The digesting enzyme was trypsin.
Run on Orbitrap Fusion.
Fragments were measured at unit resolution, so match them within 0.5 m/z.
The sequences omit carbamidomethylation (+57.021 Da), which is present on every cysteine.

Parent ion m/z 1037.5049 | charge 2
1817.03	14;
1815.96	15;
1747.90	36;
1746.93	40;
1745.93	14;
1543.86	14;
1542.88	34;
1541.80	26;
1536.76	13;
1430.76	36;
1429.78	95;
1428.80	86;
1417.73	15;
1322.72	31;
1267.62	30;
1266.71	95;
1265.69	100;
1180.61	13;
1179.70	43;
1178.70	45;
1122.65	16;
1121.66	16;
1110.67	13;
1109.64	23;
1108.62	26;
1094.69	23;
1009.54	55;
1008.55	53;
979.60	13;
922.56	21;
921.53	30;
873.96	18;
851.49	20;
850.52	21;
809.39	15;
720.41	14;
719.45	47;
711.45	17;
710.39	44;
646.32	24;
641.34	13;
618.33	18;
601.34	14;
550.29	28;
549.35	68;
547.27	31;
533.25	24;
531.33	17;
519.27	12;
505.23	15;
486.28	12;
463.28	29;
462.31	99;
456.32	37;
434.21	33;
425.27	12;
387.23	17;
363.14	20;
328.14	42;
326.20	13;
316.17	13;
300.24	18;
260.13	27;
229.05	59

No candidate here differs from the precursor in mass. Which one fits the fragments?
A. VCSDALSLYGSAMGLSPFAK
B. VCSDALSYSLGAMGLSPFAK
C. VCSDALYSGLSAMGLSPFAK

C, i.e. VCSDALYSGLSAMGLSPFAK. Matched b and y fragment ions: 13 for A, 11 for B and 16 for C.

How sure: near certain
Peaks accounted for: 462.31 = y4, 549.35 = y5, 719.45 = y7, 850.52 = y8, 921.53 = y9, 1008.55 = y10, 1121.66 = y11, 1178.70 = y12, 1265.69 = y13, 1428.80 = y14, 1541.80 = y15, 260.13 = b2, 533.25 = b5, 646.32 = b6, 809.39 = b7, 531.33 = y5-H2O, 434.21 = a4, 505.23 = a5, 618.33 = a6, 463.28 = y4 isotope, 550.29 = y5 isotope, 720.41 = y7 isotope, 922.56 = y9 isotope, 1266.71 = y13 isotope, 1429.78 = y14 isotope